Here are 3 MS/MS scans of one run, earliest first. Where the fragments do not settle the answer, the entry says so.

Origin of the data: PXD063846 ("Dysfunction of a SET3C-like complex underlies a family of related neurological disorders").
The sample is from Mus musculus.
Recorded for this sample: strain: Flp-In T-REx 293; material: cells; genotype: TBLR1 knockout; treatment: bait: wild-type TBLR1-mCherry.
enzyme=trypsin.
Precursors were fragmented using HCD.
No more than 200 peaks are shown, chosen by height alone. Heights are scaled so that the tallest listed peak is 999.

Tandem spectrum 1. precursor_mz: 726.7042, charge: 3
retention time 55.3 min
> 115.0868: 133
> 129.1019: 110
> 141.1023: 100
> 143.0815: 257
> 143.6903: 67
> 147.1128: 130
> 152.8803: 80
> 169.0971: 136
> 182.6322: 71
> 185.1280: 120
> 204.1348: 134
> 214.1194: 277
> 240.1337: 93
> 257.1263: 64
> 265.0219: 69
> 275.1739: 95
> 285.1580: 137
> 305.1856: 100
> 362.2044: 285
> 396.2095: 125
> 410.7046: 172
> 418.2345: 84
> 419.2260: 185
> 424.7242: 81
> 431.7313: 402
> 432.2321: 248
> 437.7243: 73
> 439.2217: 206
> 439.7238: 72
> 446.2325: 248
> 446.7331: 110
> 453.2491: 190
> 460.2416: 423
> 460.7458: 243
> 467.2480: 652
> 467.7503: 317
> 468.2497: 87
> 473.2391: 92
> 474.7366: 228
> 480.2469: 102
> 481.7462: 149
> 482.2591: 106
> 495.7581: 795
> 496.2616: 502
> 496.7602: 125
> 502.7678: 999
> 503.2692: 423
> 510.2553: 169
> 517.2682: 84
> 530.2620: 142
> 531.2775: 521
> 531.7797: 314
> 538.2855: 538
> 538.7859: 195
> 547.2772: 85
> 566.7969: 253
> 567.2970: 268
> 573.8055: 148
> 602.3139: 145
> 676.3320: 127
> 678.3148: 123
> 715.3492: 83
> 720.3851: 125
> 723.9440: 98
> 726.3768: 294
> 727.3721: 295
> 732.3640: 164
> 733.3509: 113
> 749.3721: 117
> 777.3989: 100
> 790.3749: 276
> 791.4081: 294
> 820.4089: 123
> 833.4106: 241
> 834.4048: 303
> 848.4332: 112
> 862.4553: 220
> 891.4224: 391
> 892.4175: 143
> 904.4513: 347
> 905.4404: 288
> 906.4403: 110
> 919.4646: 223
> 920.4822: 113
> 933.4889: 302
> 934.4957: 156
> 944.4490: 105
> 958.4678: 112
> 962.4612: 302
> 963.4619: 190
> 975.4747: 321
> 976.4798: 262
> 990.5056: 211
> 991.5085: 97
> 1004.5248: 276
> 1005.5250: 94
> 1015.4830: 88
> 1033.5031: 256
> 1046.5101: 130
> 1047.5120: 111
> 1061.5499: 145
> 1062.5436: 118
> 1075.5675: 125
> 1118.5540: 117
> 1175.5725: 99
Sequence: LAQQH[+57.0215]AAAAAAAAAATNQQGSAK
Assignment confidence: possible
Fragment assignments: 495.7581 (b(10)++); 531.2775 (b(11)++); 496.2616 (b(10)++ isotope); 460.2416 (b(9)++); 904.4513 (y(9)); 975.4747 (y(10)); 531.7797 (b(11)++ isotope); 362.2044 (y(4)); 214.1194 (int AAA); 567.2970 (b(12)++ isotope); 976.4798 (y(10) isotope); 566.7969 (b(12)++); 460.7458 (b(9)++ isotope); 833.4106 (y(8)); 919.4646 (b(9)); 990.5056 (b(10)); 732.3640 (y(7)); 602.3139 (b(13)++); 1061.5499 (b(11)); 285.1580 (int AAAA); 147.1128 (y(1)); 1046.5101 (y(11)); 496.7602 (b(10)++ 2nd isotope); 185.1280 (b(2)); 958.4678 (y(10)-NH3); 848.4332 (b(8)); 1047.5120 (y(11) isotope); 129.1019 (y(1)-H2O); 305.1856 (y(3)); 777.3989 (b(7)); 991.5085 (b(10) isotope); 473.2391 (y(5)-NH3); 424.7242 (b(8)++)

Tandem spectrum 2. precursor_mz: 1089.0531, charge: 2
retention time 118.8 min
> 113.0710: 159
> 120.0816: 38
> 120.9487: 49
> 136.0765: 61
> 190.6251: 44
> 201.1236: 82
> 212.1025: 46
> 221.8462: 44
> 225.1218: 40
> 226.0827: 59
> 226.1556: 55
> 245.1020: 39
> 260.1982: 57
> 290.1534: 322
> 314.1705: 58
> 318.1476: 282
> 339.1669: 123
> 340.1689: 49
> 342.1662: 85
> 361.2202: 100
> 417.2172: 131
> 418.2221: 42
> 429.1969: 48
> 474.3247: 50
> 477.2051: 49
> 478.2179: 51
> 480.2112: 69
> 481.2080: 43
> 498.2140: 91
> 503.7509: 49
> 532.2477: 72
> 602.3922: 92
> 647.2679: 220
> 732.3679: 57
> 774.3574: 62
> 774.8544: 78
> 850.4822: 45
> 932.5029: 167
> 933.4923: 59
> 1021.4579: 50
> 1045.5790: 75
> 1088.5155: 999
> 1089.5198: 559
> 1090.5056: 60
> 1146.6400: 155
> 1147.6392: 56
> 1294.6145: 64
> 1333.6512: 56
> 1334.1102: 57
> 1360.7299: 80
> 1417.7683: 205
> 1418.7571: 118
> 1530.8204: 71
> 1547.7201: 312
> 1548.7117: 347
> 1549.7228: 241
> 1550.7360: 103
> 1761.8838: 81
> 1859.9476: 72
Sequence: [+57.0215]-M[+15.9949]LVDDIGDVTITNDGATILK
Assignment confidence: likely
Fragment assignments: 290.1534 (a(2)); 318.1476 (b(2)); 647.2679 (b(5)); 1417.7683 (y(14)); 932.5029 (y(9)); 1146.6400 (y(11)); 417.2172 (b(3)); 602.3922 (y(6)); 201.1236 (int VT); 1360.7299 (y(13)); 1045.5790 (y(10)); 532.2477 (b(4)); 1859.9476 (y(18)); 1530.8204 (y(15)); 260.1982 (y(2)); 1147.6392 (y(11) isotope); 474.3247 (y(4)); 418.2221 (b(3) isotope)

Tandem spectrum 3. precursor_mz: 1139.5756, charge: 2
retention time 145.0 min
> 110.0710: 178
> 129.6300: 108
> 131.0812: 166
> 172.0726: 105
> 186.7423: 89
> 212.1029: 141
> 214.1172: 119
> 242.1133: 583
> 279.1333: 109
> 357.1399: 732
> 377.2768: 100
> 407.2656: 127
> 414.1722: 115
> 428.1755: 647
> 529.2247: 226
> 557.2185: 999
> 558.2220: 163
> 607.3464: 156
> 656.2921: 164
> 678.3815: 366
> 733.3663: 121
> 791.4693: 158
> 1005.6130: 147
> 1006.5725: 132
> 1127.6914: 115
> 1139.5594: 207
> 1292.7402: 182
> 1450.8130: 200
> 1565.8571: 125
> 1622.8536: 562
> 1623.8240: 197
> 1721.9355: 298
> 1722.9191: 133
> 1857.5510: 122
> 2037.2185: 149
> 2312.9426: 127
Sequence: [+26.0157]-SQDAEVGDGTTSVTLLAAEFLK
Assignment confidence: probable
Monoisotopic mass: 2277.1376 Da; Mass error: -0.4 ppm; Bonds covered: 13 of 21; Order not fixed by the main ion series: S1-Q2, G9-T10, T11-V13, T14-L15, A18-E19, F20-K22
Fragment assignments: 557.2185 (b(5)); 357.1399 (b(3)); 428.1755 (b(4)); 242.1133 (b(2)); 1622.8536 (y(16)); 678.3815 (y(6)); 1721.9355 (y(17)); 529.2247 (a(5)); 1450.8130 (y(14)); 1292.7402 (y(12)); 656.2921 (b(6)); 558.2220 (b(5) isotope); 791.4693 (y(7)); 607.3464 (y(5)); 1005.6130 (y(9)); 407.2656 (y(3)); 1565.8571 (y(15)); 214.1172 (a(2))